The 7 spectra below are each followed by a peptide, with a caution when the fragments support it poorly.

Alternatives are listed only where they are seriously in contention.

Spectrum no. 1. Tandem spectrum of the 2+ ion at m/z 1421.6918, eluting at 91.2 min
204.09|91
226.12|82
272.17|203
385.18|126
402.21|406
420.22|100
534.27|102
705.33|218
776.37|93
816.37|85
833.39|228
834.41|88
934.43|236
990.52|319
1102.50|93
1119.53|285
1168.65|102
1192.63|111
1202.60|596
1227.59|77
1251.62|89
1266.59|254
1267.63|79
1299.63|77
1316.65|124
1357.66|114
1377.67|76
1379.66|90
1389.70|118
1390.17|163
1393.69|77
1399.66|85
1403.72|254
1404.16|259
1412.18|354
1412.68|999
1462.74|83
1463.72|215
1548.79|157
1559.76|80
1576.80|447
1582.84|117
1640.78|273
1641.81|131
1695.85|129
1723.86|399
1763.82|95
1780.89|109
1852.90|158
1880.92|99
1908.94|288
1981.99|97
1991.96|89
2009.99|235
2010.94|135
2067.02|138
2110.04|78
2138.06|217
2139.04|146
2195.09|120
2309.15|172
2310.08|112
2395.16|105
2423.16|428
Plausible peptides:
- SGPFGQLFRPDNFIFGQTGAGNNW[Oxidation]AK 75%
Observed mass: 2841.369 Da
Ions assigned:
204.09|91 "?"
226.12|82 "?"
272.17|203 "?"
385.18|126 "?"
402.21|406 "y3-H2O+"
420.22|100 "y3+"
534.27|102 "y4+"
705.33|218 "y6+"
776.37|93 "y7+"
816.37|85 "y8-NH3+"
833.39|228 "y8+"
834.41|88 "b8+"
934.43|236 "y9+"
990.52|319 "b9+"
1102.50|93 "y11-NH3+"
1119.53|285 "y11+"
1168.65|102 "?"
1192.63|111 "?"
1202.60|596 "b11+"
1227.59|77 "y22++"
1251.62|89 "?"
1266.59|254 "y12+"
1267.63|79 "?"
1299.63|77 "b12-NH3+"
1316.65|124 "b12+"
1357.66|114 "?"
1377.67|76 "?"
1379.66|90 "y13+"
1389.70|118 "?"
1390.17|163 "?"
1393.69|77 "?"
1399.66|85 "?"
1403.72|254 "?"
1404.16|259 "?"
1412.18|354 "?"
1412.68|999 "parent-H2O++"
1462.74|83 "?"
1463.72|215 "b13+"
1548.79|157 "?"
1559.76|80 "b14-NH3+"
1576.80|447 "b14+"
1582.84|117 "?"
1640.78|273 "y15+"
1641.81|131 "?"
1695.85|129 "?"
1723.86|399 "b15+"
1763.82|95 "b16-NH3+"
1780.89|109 "b16+"
1852.90|158 "y17+"
1880.92|99 "?"
1908.94|288 "b17+"
1981.99|97 "a18+"
1991.96|89 "b18-H2O+"
2009.99|235 "b18+"
2010.94|135 "?"
2067.02|138 "b19+"
2110.04|78 "a20+"
2138.06|217 "b20+"
2139.04|146 "y19-NH3+"
2195.09|120 "b21+"
2309.15|172 "b22+"
2310.08|112 "?"
2395.16|105 "a23+"
2423.16|428 "b23+"

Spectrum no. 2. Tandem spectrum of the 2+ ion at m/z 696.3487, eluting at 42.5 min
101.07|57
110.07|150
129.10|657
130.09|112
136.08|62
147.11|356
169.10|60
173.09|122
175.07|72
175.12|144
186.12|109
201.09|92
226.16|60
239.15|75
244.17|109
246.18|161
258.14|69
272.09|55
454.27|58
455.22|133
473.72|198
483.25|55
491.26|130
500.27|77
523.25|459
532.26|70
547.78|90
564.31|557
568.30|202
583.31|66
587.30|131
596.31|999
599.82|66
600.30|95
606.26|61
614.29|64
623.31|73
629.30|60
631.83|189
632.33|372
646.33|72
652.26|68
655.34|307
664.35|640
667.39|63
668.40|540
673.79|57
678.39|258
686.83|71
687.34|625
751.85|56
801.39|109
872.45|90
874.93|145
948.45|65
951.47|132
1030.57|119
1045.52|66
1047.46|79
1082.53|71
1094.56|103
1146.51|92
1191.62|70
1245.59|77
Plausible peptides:
- EAPPM[Oxidation]EKPEVVK and a sodium ion in place of a proton (+21.982 Da), position not fixed by the fragments 85%
Protein's organism: Homo sapiens | Observed mass: 1390.683 Da
Ions assigned:
101.07|57 "?"
110.07|150 "?"
129.10|657 "y1-H2O+"
130.09|112 "y1-NH3+"
136.08|62 "?"
147.11|356 "y1+"
169.10|60 "?"
173.09|122 "a2+"
175.07|72 "?"
175.12|144 "?"
186.12|109 "?"
201.09|92 "b2+"
226.16|60 "?"
239.15|75 "?"
244.17|109 "?"
246.18|161 "y2+"
258.14|69 "?"
272.09|55 "?"
454.27|58 "int KPEV"
455.22|133 "?"
473.72|198 "?"
483.25|55 "?"
491.26|130 "?"
500.27|77 "?"
523.25|459 "?"
532.26|70 "?"
547.78|90 "y9++"
564.31|557 "y10-CH4SO++"
568.30|202 "?"
583.31|66 "?"
587.30|131 "y10-H2O++"
596.31|999 "y10++"
599.82|66 "y11-CH4SO++"
600.30|95 "?"
606.26|61 "?"
614.29|64 "b11-H2O++"
623.31|73 "b11++"
629.30|60 "?"
631.83|189 "y11++"
632.33|372 "?"
646.33|72 "?"
652.26|68 "?"
655.34|307 "?"
664.35|640 "parent-CH4SO++"
667.39|63 "?"
668.40|540 "?"
673.79|57 "?"
678.39|258 "?"
686.83|71 "?"
687.34|625 "parent-H2O++"
751.85|56 "?"
801.39|109 "?"
872.45|90 "?"
874.93|145 "?"
948.45|65 "?"
951.47|132 "?"
1030.57|119 "?"
1045.52|66 "?"
1047.46|79 "b9+"
1082.53|71 "?"
1094.56|103 "y9+"
1146.51|92 "b10+"
1191.62|70 "y10+"
1245.59|77 "b11+"

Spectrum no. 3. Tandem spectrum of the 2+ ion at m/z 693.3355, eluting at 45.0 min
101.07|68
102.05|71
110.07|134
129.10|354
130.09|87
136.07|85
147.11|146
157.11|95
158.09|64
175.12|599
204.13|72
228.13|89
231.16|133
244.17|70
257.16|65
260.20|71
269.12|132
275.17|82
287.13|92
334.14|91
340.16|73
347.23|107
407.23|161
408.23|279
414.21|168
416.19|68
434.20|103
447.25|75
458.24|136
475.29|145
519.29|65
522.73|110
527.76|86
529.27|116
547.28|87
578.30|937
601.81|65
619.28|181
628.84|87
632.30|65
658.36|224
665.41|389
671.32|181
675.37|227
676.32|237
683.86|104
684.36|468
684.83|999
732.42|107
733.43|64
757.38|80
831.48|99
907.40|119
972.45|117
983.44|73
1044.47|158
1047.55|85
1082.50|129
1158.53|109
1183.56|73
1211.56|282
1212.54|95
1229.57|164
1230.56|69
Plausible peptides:
- RAGELTED[Dehydrated]EVER 55%
- RAGELTEDE[Dehydrated]VER 20%
- RAGELT[Dehydrated]EDEVER 5%
Protein's organism: Homo sapiens | Observed mass: 1384.656 Da
Ions assigned (best match):
101.07|68 "?"
102.05|71 "imm E"
110.07|134 "?"
129.10|354 "?"
130.09|87 "?"
136.07|85 "?"
147.11|146 "?"
157.11|95 "y1-H2O+"
158.09|64 "y1-NH3+"
175.12|599 "y1+"
204.13|72 "?"
228.13|89 "?"
231.16|133 "?"
244.17|70 "?"
257.16|65 "?"
260.20|71 "?"
269.12|132 "?"
275.17|82 "?"
287.13|92 "y2-NH3+"
334.14|91 "?"
340.16|73 "?"
347.23|107 "?"
407.23|161 "?"
408.23|279 "?"
414.21|168 "b4+"
416.19|68 "?"
434.20|103 "?"
447.25|75 "?"
458.24|136 "?"
475.29|145 "?"
519.29|65 "?"
522.73|110 "?"
527.76|86 "?"
529.27|116 "?"
547.28|87 "?"
578.30|937 "?"
601.81|65 "?"
619.28|181 "?"
628.84|87 "?"
632.30|65 "?"
658.36|224 "?"
665.41|389 "?"
671.32|181 "?"
675.37|227 "?"
676.32|237 "?"
683.86|104 "?"
684.36|468 "?"
684.83|999 "parent-NH3++"
732.42|107 "?"
733.43|64 "?"
757.38|80 "b7+"
831.48|99 "?"
907.40|119 "?"
972.45|117 "y8+"
983.44|73 "b9+"
1044.47|158 "?"
1047.55|85 "?"
1082.50|129 "b10+"
1158.53|109 "y10+"
1183.56|73 "a11+"
1211.56|282 "b11+"
1212.54|95 "y11-NH3+"
1229.57|164 "y11+"
1230.56|69 "?"

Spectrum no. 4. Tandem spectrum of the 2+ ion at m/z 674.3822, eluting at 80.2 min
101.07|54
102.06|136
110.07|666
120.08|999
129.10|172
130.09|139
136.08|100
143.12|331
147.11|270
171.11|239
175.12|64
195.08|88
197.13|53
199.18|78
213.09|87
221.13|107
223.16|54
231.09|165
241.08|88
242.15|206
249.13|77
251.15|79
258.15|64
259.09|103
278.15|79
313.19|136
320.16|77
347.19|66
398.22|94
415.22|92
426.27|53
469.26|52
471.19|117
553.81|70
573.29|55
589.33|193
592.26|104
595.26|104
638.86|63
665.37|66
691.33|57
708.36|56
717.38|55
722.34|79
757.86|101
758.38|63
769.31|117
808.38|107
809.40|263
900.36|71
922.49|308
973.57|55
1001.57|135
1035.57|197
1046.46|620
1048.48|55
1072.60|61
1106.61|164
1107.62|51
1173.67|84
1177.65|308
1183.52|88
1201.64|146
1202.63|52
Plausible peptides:
- AVAALLTIPEAEK with a sodium ion in place of a proton (+21.982 Da); the site is not settled 90%
Protein's organism: Homo sapiens | Observed mass: 1346.750 Da
Ions assigned:
101.07|54 "?"
102.06|136 "imm E"
110.07|666 "?"
120.08|999 "?"
129.10|172 "y1-H2O+"
130.09|139 "y1-NH3+"
136.08|100 "?"
143.12|331 "a2+"
147.11|270 "y1+"
171.11|239 "b2+"
175.12|64 "?"
195.08|88 "?"
197.13|53 "?"
199.18|78 "?"
213.09|87 "?"
221.13|107 "?"
223.16|54 "?"
231.09|165 "?"
241.08|88 "?"
242.15|206 "b3+"
249.13|77 "?"
251.15|79 "?"
258.15|64 "y2-H2O+"
259.09|103 "?"
278.15|79 "?"
313.19|136 "b4+"
320.16|77 "?"
347.19|66 "y3+"
398.22|94 "?"
415.22|92 "?"
426.27|53 "b5+"
469.26|52 "?"
471.19|117 "?"
553.81|70 "y10++"
573.29|55 "?"
589.33|193 "y11++"
592.26|104 "?"
595.26|104 "y5+"
638.86|63 "y12++"
665.37|66 "parent-H2O++"
691.33|57 "y6-NH3+"
708.36|56 "y6+"
717.38|55 "?"
722.34|79 "?"
757.86|101 "?"
758.38|63 "?"
769.31|117 "?"
808.38|107 "?"
809.40|263 "y7+"
900.36|71 "?"
922.49|308 "y8+"
973.57|55 "a10+"
1001.57|135 "b10+"
1035.57|197 "y9+"
1046.46|620 "?"
1048.48|55 "?"
1072.60|61 "b11+"
1106.61|164 "y10+"
1107.62|51 "?"
1173.67|84 "?"
1177.65|308 "y11+"
1183.52|88 "?"
1201.64|146 "b12+"
1202.63|52 "?"

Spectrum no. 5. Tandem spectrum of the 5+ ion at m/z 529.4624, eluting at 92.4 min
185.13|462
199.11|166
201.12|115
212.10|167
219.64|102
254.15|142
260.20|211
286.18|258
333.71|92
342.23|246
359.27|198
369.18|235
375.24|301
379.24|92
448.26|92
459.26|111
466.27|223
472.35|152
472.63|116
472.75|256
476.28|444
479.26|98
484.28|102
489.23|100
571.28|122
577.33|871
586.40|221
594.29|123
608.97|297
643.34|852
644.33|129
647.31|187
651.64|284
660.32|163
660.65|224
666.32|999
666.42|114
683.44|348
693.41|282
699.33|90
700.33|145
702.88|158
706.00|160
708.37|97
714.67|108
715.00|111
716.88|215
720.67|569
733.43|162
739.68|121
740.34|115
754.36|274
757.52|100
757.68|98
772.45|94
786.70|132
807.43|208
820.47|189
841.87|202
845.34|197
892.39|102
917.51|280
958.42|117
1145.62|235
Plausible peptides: none found
Observed mass: 2642.276 Da

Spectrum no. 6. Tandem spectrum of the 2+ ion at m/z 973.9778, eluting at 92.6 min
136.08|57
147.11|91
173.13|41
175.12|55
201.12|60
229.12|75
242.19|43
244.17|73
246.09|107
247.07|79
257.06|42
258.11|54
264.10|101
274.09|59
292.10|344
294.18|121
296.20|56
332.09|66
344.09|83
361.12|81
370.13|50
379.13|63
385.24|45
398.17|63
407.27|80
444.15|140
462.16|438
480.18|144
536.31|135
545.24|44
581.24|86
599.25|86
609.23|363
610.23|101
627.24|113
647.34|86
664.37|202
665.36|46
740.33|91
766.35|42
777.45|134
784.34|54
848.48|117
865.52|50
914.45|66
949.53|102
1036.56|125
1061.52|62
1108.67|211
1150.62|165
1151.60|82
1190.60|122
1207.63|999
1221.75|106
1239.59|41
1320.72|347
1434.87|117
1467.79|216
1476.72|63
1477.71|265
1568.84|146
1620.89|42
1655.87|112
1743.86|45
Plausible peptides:
- [Carbamidomethyl]-M[Oxidation]SSTFIGNSTAIQELFK 75%
Observed mass: 1945.941 Da
Ions assigned:
136.08|57 "?"
147.11|91 "y1+"
173.13|41 "?"
175.12|55 "?"
201.12|60 "?"
229.12|75 "?"
242.19|43 "?"
244.17|73 "?"
246.09|107 "?"
247.07|79 "?"
257.06|42 "?"
258.11|54 "int QE"
264.10|101 "a2+"
274.09|59 "b2-H2O+"
292.10|344 "b2+"
294.18|121 "y2+"
296.20|56 "?"
332.09|66 "?"
344.09|83 "?"
361.12|81 "b3-H2O+"
370.13|50 "?"
379.13|63 "b3+"
385.24|45 "?"
398.17|63 "?"
407.27|80 "y3+"
444.15|140 "?"
462.16|438 "b4-H2O+"
480.18|144 "b4+"
536.31|135 "y4+"
545.24|44 "?"
581.24|86 "?"
599.25|86 "a5+"
609.23|363 "b5-H2O+"
610.23|101 "?"
627.24|113 "b5+"
647.34|86 "y5-NH3+"
664.37|202 "y5+"
665.36|46 "?"
740.33|91 "b6+"
766.35|42 "?"
777.45|134 "y6+"
784.34|54 "?"
848.48|117 "y7+"
865.52|50 "?"
914.45|66 "?"
949.53|102 "y8+"
1036.56|125 "y9+"
1061.52|62 "?"
1108.67|211 "?"
1150.62|165 "y10+"
1151.60|82 "?"
1190.60|122 "y11-NH3+"
1207.63|999 "y11+"
1221.75|106 "?"
1239.59|41 "?"
1320.72|347 "y12+"
1434.87|117 "?"
1467.79|216 "y13+"
1476.72|63 "?"
1477.71|265 "?"
1568.84|146 "y14+"
1620.89|42 "?"
1655.87|112 "y15+"
1743.86|45 "?"

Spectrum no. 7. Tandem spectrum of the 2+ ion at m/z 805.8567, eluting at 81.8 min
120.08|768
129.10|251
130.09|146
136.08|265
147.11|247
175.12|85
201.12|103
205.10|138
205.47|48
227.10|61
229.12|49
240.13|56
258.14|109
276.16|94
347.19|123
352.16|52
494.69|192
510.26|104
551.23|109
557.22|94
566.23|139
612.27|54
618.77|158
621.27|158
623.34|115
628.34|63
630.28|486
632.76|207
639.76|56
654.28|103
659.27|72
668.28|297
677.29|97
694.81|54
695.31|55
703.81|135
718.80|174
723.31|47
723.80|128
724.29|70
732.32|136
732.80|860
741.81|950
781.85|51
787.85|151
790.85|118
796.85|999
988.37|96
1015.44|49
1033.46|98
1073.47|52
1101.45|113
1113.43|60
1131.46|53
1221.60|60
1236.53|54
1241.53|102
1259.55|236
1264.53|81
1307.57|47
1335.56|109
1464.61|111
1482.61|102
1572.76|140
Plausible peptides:
- FGFPEGSVELYAEK with a calcium ion in place of two protons (+37.947 Da); the site is not settled 90%
Protein's organism: Homo sapiens | Observed mass: 1609.699 Da
Ions assigned:
120.08|768 "imm F"
129.10|251 "y1-H2O+"
130.09|146 "y1-NH3+"
136.08|265 "imm Y"
147.11|247 "y1+"
175.12|85 "?"
201.12|103 "int VE-CO"
205.10|138 "b2+"
205.47|48 "?"
227.10|61 "?"
229.12|49 "int VE"
240.13|56 "?"
258.14|109 "y2-H2O+"
276.16|94 "y2+"
347.19|123 "y3+"
352.16|52 "b3+"
494.69|192 "?"
510.26|104 "y4+"
551.23|109 "?"
557.22|94 "?"
566.23|139 "?"
612.27|54 "?"
618.77|158 "?"
621.27|158 "y11-H2O++"
623.34|115 "y5+"
628.34|63 "?"
630.28|486 "y11++"
632.76|207 "?"
639.76|56 "?"
654.28|103 "?"
659.27|72 "?"
668.28|297 "?"
677.29|97 "?"
694.81|54 "y12-H2O++"
695.31|55 "y12-NH3++"
703.81|135 "y12++"
718.80|174 "?"
723.31|47 "y13-H2O++"
723.80|128 "y13-NH3++"
724.29|70 "?"
732.32|136 "y13++"
732.80|860 "?"
741.81|950 "?"
781.85|51 "?"
787.85|151 "?"
790.85|118 "?"
796.85|999 "parent-H2O++"
988.37|96 "b9+"
1015.44|49 "?"
1033.46|98 "?"
1073.47|52 "?"
1101.45|113 "b10+"
1113.43|60 "?"
1131.46|53 "?"
1221.60|60 "?"
1236.53|54 "a11+"
1241.53|102 "y11-H2O+"
1259.55|236 "y11+"
1264.53|81 "b11+"
1307.57|47 "?"
1335.56|109 "b12+"
1464.61|111 "b13+"
1482.61|102 "?"
1572.76|140 "?"

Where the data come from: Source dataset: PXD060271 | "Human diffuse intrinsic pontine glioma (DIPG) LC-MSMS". The specimen is from Homo sapiens. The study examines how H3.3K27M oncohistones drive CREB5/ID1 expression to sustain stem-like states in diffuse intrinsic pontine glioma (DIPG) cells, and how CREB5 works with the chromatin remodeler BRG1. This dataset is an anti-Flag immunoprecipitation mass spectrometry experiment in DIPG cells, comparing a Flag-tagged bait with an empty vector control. The peptides result from digestion with trypsin. The peptide ions were fragmented by HCD; the mass spectrometer was Q Exactive HF.